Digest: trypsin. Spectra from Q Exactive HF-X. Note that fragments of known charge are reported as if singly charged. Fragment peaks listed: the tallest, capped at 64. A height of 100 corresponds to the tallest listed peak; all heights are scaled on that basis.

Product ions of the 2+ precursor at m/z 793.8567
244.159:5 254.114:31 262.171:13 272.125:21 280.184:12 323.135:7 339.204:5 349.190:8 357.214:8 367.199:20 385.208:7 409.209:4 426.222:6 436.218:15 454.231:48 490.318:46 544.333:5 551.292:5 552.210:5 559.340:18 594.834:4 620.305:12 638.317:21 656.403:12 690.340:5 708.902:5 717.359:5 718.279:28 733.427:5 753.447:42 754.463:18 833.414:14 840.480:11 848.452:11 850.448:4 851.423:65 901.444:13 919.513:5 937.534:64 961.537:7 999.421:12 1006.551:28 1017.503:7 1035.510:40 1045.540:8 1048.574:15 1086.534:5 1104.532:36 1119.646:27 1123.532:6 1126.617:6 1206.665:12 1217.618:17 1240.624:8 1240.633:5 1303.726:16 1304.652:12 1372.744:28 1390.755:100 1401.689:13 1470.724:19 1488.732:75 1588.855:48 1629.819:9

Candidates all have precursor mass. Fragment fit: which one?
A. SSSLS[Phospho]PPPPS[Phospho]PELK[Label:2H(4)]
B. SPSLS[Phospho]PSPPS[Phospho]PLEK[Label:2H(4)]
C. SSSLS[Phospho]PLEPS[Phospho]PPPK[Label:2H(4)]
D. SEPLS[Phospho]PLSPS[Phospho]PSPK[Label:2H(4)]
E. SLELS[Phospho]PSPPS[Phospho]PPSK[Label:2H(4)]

The answer is B.

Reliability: confident, 99%
Fragment annotation: 280.184 -> y(2)+, 490.318 -> y(4)+, 851.423 -> y(7)+, 426.222 -> y(7)++, 1035.510 -> y(9)+, 272.125 -> b(3)+, 385.208 -> b(4)+, 552.210 -> b(5)+, 262.171 -> y(2)-H2O+, 559.340 -> y(5)-H3PO4+, 656.403 -> y(6)-H3PO4+, 753.447 -> y(7)-H3PO4+, 833.414 -> y(7)-H2O+, 840.480 -> y(8)-H3PO4+, 937.534 -> y(9)-H3PO4+, 1017.503 -> y(9)-H2O+, 1104.532 -> y(10)-H3PO4+, 1217.618 -> y(11)-H3PO4+, 1304.652 -> y(12)-H3PO4+, 1401.689 -> y(13)-H3PO4+, 254.114 -> b(3)-H2O+, 367.199 -> b(4)-H2O+, 454.231 -> b(5)-H3PO4+, 551.292 -> b(6)-H3PO4+, 638.317 -> b(7)-H3PO4+, 718.279 -> b(7)-H2O+, 999.421 -> b(10)-H3PO4+, 357.214 -> a(4)+